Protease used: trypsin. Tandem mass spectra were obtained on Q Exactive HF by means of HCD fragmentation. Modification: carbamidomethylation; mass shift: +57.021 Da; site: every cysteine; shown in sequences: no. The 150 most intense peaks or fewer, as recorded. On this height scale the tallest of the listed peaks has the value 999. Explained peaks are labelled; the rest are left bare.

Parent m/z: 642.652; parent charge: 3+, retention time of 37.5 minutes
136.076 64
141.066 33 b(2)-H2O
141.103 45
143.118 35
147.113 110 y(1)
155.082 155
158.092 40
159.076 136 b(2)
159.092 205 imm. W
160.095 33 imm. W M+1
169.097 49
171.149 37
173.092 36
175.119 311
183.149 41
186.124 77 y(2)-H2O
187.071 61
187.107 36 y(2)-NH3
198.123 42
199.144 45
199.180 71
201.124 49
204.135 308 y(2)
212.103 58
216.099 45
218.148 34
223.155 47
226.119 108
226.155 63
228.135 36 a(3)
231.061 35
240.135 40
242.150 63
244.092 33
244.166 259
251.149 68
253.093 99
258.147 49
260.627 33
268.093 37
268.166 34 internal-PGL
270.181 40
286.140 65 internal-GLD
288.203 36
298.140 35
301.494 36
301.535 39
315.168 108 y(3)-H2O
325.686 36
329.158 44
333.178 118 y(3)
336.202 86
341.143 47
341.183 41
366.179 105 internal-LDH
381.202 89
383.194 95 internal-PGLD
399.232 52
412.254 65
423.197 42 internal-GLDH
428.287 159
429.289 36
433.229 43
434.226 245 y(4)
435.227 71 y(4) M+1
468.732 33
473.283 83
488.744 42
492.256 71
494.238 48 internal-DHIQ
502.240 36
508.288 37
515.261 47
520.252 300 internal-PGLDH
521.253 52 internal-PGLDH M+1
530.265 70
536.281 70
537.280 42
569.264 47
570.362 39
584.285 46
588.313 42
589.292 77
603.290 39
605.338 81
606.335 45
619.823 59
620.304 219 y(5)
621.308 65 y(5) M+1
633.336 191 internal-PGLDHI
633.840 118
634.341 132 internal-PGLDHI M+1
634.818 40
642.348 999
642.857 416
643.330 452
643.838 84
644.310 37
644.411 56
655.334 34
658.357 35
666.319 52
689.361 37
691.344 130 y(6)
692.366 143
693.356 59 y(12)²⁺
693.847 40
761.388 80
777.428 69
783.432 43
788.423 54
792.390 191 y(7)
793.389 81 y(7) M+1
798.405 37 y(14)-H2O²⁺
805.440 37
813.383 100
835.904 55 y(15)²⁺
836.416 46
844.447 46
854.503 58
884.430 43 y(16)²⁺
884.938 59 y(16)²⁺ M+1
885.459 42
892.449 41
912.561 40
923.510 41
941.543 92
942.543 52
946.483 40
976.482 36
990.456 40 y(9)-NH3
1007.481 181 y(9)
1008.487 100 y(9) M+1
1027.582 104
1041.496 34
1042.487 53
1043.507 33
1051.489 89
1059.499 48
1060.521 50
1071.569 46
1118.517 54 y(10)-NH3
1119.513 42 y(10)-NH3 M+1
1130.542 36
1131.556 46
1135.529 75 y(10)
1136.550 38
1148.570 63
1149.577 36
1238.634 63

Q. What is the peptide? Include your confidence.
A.
1. GTPGLDHIQSQTAWTEGK (prob. 99%)

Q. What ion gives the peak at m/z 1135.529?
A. The peak at m/z 1135.529 is y(10): the last 10 residues (QSQTAWTEGK), charge 1+.